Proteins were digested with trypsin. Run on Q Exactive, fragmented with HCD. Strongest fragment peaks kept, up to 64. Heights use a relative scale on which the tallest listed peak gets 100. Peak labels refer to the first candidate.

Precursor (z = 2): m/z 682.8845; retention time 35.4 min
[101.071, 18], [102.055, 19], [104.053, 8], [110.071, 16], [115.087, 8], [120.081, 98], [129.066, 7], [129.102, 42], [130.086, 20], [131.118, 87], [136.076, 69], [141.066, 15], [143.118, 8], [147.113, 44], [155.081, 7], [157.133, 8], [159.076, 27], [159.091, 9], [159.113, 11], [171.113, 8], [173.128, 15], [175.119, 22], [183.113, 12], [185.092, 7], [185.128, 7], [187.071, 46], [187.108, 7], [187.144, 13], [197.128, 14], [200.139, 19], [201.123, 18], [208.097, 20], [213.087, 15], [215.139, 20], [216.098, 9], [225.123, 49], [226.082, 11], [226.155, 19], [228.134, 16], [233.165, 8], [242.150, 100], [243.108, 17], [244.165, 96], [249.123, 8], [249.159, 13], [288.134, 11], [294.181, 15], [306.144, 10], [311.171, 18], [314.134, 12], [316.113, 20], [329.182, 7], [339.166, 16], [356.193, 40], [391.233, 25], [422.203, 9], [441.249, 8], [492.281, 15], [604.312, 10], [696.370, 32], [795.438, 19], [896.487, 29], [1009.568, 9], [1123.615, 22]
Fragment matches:
101.07 → imm(Q)
120.08 → imm(F)
129.10 → y1-H2O
130.09 → y1-NH3
147.11 → y1
173.13 → int TV-CO
183.11 → int TV-H2O
187.14 → int LT-CO
197.13 → int LT-H2O
200.14 → int NL-CO
201.12 → int TV
215.14 → int LT
225.12 → b2-NH3
226.16 → y2-H2O
228.13 → int NL
242.15 → b2
243.11 → int QN
244.17 → y2
249.12 → int FT
288.13 → int GFT-H2O
306.14 → int GFT
311.17 → int NLT-H2O
329.18 → int NLT
339.17 → b3-NH3
356.19 → b3
391.23 → y3
492.28 → y4
696.37 → y6
795.44 → y7
896.49 → y8
1009.57 → y9
1123.62 → y10
Leading candidate: LQNLTVGFTFPK
Reliability: near certain
Elemental formula: C65H101N15O17
Monoisotopic mass: 1363.7500 Da
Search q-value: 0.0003
Measured neutral mass: 1363.754 Da
Residues whose order the peaks leave open: L1-Q2, G7-F8